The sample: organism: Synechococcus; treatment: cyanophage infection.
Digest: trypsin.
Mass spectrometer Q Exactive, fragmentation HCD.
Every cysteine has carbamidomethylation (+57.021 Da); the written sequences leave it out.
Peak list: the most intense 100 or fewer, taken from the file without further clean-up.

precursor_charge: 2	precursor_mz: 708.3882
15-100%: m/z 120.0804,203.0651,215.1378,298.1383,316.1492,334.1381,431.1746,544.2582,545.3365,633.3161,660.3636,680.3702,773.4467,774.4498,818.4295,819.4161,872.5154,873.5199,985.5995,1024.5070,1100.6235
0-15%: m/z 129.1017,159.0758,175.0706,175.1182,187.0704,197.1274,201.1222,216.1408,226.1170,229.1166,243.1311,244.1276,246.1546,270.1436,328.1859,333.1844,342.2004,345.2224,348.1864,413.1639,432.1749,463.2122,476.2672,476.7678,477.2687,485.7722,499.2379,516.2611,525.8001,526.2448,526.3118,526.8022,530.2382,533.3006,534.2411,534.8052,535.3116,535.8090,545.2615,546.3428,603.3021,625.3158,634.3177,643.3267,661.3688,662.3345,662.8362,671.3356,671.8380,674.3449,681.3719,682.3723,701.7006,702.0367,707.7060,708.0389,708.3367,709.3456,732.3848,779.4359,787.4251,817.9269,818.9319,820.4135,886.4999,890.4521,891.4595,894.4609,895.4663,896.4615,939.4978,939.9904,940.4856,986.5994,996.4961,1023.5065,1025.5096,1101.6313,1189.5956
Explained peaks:
773.4467  y7
872.5154  y8
431.1746  b4
660.3636  y6
774.4498  y7 iso1
545.3365  y5
1100.6235  y10
873.5199  y8 iso1
985.5995  y9
298.1383  b3-H2O
544.2582  b5
203.0651  b2
316.1492  b3
1101.6313  y10 iso1
175.1182  y1
229.1166  LD internal
413.1639  b4-H2O
643.3267  b6
516.2611  a5
661.3688  y6 iso1
201.1222  SL internal
986.5994  y9 iso1
246.1546  y2
175.0706  a2
345.2224  y3
342.2004  LDL internal
526.2448  b5-H2O
625.3158  b6-H2O
432.1749  b4 iso1
546.3428  y5 iso1
328.1859  DLV internal
545.2615  b5 iso1
Ranking:
1. DSLDLVIDSIVAR (99%)
Chemical formula: C61H106N16O22; Theoretical neutral mass: 1414.7668 Da; Precursor mass error: -3.5 ppm; Observed mass: 1414.762 Da; Specificity: one end was not made by the enzyme